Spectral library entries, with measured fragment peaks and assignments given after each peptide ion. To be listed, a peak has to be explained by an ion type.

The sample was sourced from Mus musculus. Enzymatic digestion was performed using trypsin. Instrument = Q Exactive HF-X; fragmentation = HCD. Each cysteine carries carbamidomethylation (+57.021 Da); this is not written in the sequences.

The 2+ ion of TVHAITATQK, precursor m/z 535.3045
869.486 (I=22) y8+
777.424 (I=5) b8-H2O+
732.425 (I=42) y7+
715.402 (I=3) y7-NH3+
714.415 (I=3) y7-H2O+
661.390 (I=24) y6+
623.348 (I=4) b6+
548.304 (I=19) y5+
522.305 (I=5) b5+
484.783 (I=7) y9++
447.256 (I=6) y4+
435.246 (I=100) y8++
426.738 (I=5) y8-NH3++
426.243 (I=9) y8-H2O++
409.220 (I=13) b4+
376.220 (I=10) y3+
338.183 (I=28) b3+
322.188 (I=5) int. HAI
320.171 (I=5) b3-H2O+
275.172 (I=7) y2+
258.145 (I=11) y2-NH3+
257.161 (I=6) y2-H2O+
237.135 (I=5) int. VH
230.114 (I=4) int. TQ
209.104 (I=20) int. HA
201.123 (I=6) b2+
181.108 (I=5) int. HA-CO
173.129 (I=31) a2+
147.113 (I=16) y1+
130.087 (I=11) y1-NH3+
129.102 (I=23) y1-H2O+
110.072 (I=43) H immonium
101.071 (I=9) Q immonium
Confidence: secure

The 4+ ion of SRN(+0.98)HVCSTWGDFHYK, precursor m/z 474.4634
766.352 (I=53) y6+
709.331 (I=16) y5+
651.270 (I=18) b11++
595.299 (I=31) b5+
594.306 (I=25) y4+
496.226 (I=50) b4+
472.208 (I=13) b8++
463.197 (I=25) b8-H2O++
447.235 (I=28) y3+
421.685 (I=16) b7++
412.677 (I=18) b7-H2O++
378.168 (I=35) b6++
359.171 (I=19) b3+
310.177 (I=26) y2+
297.656 (I=41) y4++
248.617 (I=25) b4++
224.121 (I=12) y3++
159.092 (I=100) W immonium
147.113 (I=60) y1+
136.076 (I=44) Y immonium
133.043 (I=15) C(cam) immonium
130.086 (I=30) y1-NH3+
129.102 (I=68) y1-H2O+
120.081 (I=62) F immonium
110.072 (I=68) H immonium
Confidence: probable

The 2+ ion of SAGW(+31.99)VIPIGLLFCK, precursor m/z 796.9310
1060.622 (I=30) y9+
947.538 (I=100) y8+
737.403 (I=12) y6+
646.324 (I=8) b6+
641.407 (I=8) int. PIGLLF
618.322 (I=7) a6+
567.299 (I=14) y4+
533.235 (I=23) b5+
515.227 (I=10) b5-H2O+
505.242 (I=20) a5+
494.337 (I=10) int. PIGLL
454.209 (I=11) y3+
434.166 (I=31) b4+
381.252 (I=7) int. IPIG
375.166 (I=18) int. GW(+31.99)V
347.134 (I=4) int. AGW(+31.99)
307.143 (I=9) y2+
276.099 (I=16) int. GW(+31.99)
261.158 (I=5) int. LF
216.100 (I=5) b3+
171.114 (I=4) int. IG
159.077 (I=17) b2+
131.082 (I=5) a2+
130.087 (I=4) y1-NH3+
129.103 (I=13) y1-H2O+
120.082 (I=11) F immonium
Confidence: probable